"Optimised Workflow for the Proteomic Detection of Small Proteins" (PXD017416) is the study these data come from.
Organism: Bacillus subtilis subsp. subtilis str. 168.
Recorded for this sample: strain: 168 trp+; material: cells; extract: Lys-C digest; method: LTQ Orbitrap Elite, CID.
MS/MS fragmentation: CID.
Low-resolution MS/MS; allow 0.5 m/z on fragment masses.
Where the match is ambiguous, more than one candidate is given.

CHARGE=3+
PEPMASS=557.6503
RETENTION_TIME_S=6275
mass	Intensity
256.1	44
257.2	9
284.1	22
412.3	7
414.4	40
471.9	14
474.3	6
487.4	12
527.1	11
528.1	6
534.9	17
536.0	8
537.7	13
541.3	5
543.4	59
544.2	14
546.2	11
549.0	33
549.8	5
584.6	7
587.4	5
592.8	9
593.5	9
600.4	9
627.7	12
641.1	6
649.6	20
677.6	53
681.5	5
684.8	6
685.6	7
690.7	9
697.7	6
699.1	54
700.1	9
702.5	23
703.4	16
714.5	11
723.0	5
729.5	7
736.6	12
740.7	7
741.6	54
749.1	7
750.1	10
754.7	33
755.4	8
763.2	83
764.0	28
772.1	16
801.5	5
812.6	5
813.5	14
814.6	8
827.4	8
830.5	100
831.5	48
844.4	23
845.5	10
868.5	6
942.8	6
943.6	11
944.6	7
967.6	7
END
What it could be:
* (+43.01)-RGVMIEDIARIVQK (likely)
Assignments: 414.4 -> y7++; 471.9 -> y8++; 487.4 -> y4 or b4; 592.8 -> y10++ or b10++; 600.4 -> b5; 649.6 -> b11++ or y11-H2O++; 699.1 -> b12++; 714.5 -> y6; 729.5 -> b6; 736.6 -> y13++; 763.2 -> b13++; 844.4 -> b7; 845.5 -> b7 isotope; 942.8 -> y8